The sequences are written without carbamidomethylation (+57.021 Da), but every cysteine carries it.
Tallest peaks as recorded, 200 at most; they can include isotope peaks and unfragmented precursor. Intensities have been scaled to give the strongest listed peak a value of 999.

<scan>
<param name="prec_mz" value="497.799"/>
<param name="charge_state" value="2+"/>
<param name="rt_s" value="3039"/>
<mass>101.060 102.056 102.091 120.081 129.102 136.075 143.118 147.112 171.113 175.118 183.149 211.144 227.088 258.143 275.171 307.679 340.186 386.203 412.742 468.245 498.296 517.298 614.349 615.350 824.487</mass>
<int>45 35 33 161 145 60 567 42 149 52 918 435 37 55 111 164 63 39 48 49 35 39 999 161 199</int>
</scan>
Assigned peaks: 147.112: y1 +K; 275.171: y2 +Q; 517.298: y4 +LE; 614.349: y5 +P; 307.679: y5++; 824.487: y7 +PL; 412.742: y7++; 171.113: b2 +AV; 129.102: y1-H2O; 258.143: y2-NH3; 386.203: y3-H2O; 143.118: a2; 183.149: internal PL-CO; 211.144: internal PL; 340.186: internal PLE; 468.245: internal PLEQ; 102.056: Imm-E; 615.350: y5 isotope
Best hit: AVPLPLEQK [99%]
Mods: none
Formula: C46H79N11O13
Monoisotopic mass: 993.5859 Da
Backbone bonds with an ion: 5 of 8
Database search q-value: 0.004

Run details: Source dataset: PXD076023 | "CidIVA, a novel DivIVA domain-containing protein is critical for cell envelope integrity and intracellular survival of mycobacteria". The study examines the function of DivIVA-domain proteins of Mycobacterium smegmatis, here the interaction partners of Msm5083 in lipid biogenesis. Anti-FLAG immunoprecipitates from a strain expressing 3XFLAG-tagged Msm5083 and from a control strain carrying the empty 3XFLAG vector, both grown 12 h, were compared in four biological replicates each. Sample conditions: organism: Mycobacterium smegmatis; material: cell lysate immunoprecipitate; treatment: anti-FLAG pull-down; time: 12 h growth. The protease used was trypsin. Instrument = orbitrap; fragmentation = HCD.